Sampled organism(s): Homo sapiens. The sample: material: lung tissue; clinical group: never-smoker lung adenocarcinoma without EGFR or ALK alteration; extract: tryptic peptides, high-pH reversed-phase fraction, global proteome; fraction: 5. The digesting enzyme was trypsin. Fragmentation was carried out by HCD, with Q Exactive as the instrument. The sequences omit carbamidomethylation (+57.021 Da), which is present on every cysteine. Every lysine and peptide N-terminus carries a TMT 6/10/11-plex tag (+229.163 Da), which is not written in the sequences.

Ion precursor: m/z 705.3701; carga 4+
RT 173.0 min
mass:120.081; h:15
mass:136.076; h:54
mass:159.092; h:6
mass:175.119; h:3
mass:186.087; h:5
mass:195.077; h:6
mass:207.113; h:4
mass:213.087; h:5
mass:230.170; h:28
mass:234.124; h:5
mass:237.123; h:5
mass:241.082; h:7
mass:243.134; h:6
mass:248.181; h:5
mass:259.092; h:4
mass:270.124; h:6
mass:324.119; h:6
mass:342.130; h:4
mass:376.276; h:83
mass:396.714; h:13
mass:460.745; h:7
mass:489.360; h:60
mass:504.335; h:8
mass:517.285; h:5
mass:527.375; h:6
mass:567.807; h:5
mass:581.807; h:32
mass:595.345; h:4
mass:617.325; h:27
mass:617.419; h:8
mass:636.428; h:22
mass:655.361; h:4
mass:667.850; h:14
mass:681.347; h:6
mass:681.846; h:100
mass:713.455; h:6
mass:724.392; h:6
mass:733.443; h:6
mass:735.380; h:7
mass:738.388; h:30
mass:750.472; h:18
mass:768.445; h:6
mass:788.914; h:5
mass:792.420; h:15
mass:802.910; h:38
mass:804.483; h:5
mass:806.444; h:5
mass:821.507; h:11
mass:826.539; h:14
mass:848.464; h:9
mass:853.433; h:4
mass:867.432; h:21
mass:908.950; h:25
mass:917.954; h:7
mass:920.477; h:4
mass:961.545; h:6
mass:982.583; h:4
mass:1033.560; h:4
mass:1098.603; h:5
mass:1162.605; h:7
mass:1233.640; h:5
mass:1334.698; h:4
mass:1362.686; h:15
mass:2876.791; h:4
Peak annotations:
- 376.276: y(1)
- 489.360: y(2)
- 636.428: y(3)
- 750.472: y(4)
- 821.507: y(5)
- 792.420: b(4)
- 396.714: b(4)²⁺
- 920.477: b(5)
- 460.745: b(5)²⁺
- 1033.560: b(6)
- 517.285: b(6)²⁺
- 1162.605: b(7)
- 581.807: b(7)²⁺
- 1233.640: b(8)
- 617.325: b(8)²⁺
- 1362.686: b(9)
- 681.846: b(9)²⁺
- 738.388: b(10)²⁺
- 802.910: b(11)²⁺
- 867.432: b(12)²⁺
- 917.954: b(13)²⁺
- 733.443: y(4)-NH3
- 804.483: y(5)-NH3
- 908.950: b(13)-H2O²⁺
- 1334.698: a(9)
- 186.087: int. AN
- 241.082: int. EE-H2O
- 243.134: int. LE
- 259.092: int. EE
- 120.081: immonium F
- 136.076: immonium Y
- 230.170: tag ion
Proposed peptide: RYQDQLEAEIEETYANFIK, secure
Calculated mass: 2817.4591 Da
Precursor error: -2.8 ppm
Bonds covered: 15 of 18
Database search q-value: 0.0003
From protein: Atlastin-2 (ATL2, Q8NHH9)
Residues: 443-461
Stretches of unproven order: R1-D4